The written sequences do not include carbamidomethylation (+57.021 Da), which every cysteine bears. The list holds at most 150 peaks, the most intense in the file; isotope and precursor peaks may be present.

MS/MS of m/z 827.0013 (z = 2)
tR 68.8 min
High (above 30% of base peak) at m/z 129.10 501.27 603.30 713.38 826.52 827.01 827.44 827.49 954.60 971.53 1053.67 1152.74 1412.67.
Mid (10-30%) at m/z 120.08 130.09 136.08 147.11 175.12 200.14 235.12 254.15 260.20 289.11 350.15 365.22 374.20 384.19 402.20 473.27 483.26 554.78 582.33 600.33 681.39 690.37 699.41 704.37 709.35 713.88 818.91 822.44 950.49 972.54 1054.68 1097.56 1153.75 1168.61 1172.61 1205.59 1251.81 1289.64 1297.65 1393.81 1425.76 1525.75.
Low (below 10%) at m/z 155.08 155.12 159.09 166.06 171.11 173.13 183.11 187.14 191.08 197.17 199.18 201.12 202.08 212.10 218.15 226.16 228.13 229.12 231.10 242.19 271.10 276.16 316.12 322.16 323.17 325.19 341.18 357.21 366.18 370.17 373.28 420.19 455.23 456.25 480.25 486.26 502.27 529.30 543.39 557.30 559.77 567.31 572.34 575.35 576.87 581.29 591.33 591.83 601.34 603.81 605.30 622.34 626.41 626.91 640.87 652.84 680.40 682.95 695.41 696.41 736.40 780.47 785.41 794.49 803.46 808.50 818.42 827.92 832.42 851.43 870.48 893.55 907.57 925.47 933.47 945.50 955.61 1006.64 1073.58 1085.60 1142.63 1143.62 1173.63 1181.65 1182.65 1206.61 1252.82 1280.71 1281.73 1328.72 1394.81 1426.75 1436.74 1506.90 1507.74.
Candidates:
1. SGGSLVVVKPGEAVLIK (near certain, 99%)
Mods: none
Precursor mass error: +0.5 ppm
Bonds covered: 11 of 16
Fragment matches: 129.10: y1-H2O, 130.09: y1-NH3, 147.11: y1, 202.08: b3, 242.19: y2-H2O, 260.20: y2, 271.10: b4-H2O, 289.11: b4, 357.21: int GSLV, 373.28: y3, 374.20: a5, 384.19: b5-H2O, 402.20: b5, 473.27: a6, 483.26: b6-H2O, 501.27: b6, 502.27: b6+i, 543.39: y5, 567.31: int PGEAVL, 572.34: a7, 576.87: y11(2+), 582.33: b7-H2O, 591.33: b13(2+), 591.83: b13(2+)+i, 600.33: b7, 601.34: b7+i, 626.41: y12(2+), 626.91: y12(2+)+i, 640.87: b14(2+), 681.39: b8-H2O, 682.95: y13(2+), 699.41: b8, 808.50: y8-H2O, 827.01: parent(2+), 954.60: y9, 955.61: y9+i, 1053.67: y10, 1054.68: y10+i, 1152.74: y11, 1153.75: y11+i, 1181.65: b13, 1182.65: b13+i, 1251.81: y12, 1280.71: b14, 1393.81: b15, 1394.81: b15+i, 1506.90: b16

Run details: This sample is of Methylocystis hydrogenophila origin. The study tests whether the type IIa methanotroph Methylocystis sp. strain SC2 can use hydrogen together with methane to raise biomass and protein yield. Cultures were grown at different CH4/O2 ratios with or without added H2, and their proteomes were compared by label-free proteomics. Digestion of the proteins employed trypsin. What were the spectra measured on? Q Exactive.